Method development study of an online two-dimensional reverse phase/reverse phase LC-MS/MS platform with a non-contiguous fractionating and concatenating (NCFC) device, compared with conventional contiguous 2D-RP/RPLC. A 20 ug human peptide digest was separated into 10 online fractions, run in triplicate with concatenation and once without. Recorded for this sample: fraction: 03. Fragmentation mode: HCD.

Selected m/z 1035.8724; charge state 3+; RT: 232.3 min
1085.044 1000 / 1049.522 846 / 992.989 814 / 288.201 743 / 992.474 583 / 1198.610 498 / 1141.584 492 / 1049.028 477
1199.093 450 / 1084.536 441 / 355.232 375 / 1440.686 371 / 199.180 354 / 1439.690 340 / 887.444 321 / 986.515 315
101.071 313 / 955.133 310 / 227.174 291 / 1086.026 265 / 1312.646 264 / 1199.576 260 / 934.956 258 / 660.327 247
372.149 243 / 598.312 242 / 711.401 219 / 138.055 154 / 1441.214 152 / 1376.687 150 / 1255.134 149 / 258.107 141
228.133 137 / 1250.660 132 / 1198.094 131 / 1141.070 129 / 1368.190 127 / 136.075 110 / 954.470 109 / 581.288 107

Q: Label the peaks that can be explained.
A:
288.201  y2 +LR
660.327  y6
887.444  y8 +NI
986.515  y9 +V
1439.690  y13
934.956  y18++
992.474  y19++ +N[Deamidated]
1049.028  y20++ +L
1084.536  y21++ +A
1141.070  y22++ +L
1198.094  y23++ +N
227.174  b2 +II
355.232  b3 +Q
598.312  b5 +EN
711.401  b6 +L
581.288  b5-NH3
199.180  a2
228.133  NL internal
258.107  QE internal
372.149  QEN internal
101.071  imm. Q
1049.522  y20++ isotope
1085.044  y21++ isotope
1440.686  y13 isotope

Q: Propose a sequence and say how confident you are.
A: IIQENLNLALN[Deamidated]SASAIGC[Carbamidomethyl]HVVNIGAEDLR
Est. probability: 99%

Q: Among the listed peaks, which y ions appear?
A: y2, y6, y8, y9, y13, y18, y19, y20, y21, y22 and y23.

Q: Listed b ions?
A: b2, b3, b5 and b6.

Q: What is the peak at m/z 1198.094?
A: m/z 1198.094 is due to y23++, that is, the last 23 residues (NLALNSASAIGCHVVNIGAEDLR), charge 2+.

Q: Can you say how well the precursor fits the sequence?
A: Against the calculated m/z of 1035.8714, the error is +0.9 ppm.